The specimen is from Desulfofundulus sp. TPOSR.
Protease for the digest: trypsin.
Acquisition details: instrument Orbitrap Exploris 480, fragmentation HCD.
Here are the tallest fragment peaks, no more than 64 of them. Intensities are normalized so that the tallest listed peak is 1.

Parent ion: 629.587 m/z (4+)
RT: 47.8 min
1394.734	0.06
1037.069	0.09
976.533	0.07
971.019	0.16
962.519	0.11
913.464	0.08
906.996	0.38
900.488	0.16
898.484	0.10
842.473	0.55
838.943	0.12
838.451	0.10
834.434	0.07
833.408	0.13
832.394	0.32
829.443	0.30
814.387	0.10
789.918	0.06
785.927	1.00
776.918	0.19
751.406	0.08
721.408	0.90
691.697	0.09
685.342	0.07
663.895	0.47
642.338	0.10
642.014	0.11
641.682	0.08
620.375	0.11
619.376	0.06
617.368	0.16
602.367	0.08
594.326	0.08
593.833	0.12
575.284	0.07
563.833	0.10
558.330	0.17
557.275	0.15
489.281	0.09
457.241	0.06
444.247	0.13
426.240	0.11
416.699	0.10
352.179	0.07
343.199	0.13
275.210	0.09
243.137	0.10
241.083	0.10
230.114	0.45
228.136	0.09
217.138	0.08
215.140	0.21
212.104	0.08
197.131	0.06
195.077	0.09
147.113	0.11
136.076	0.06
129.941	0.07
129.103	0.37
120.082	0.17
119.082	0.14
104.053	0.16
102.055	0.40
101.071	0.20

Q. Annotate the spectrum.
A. {"imm(Q)": 101.071, "imm(E)": 102.055, "imm(M)": 104.053, "y1-H2O": 129.103, "y1": 147.113, "int IT-H2O": 197.131, "b2-H2O": 212.104, "int IT": 215.140, "b2": 230.114, "int EL": 243.137, "y2": 275.210, "b3": 343.199, "b4-H2O": 426.240, "b4": 444.247, "b5-H2O": 557.275, "y5": 558.330, "y10²⁺": 563.833, "b5": 575.284, "y11²⁺": 620.375, "y12²⁺": 663.895, "b6-H2O": 685.342, "y13²⁺": 721.408, "y14-H2O²⁺": 776.918, "y14²⁺": 785.927, "b7-H2O": 814.387, "b7": 832.394, "y15²⁺": 842.473, "y16-NH3²⁺": 898.484, "y16²⁺": 906.996, "y17-NH3²⁺": 962.519, "y17²⁺": 971.019}

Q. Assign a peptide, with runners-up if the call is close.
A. TQITMQELEDSIERVIAGPEKK
Match confidence: secure, 99%
Other possibilities: -

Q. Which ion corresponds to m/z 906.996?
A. Identity of m/z 906.996: y16²⁺ - the last 16 residues (ELEDSIERVIAGPEKK), charge 2+.

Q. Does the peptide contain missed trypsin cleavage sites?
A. 2, on the C-terminal side of R14 and K21.

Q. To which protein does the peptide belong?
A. ATP-dependent zinc metalloprotease FtsH (ftsH, A0A1M6DXY9, Desulfofundulus thermosubterraneus), residues 385 to 406.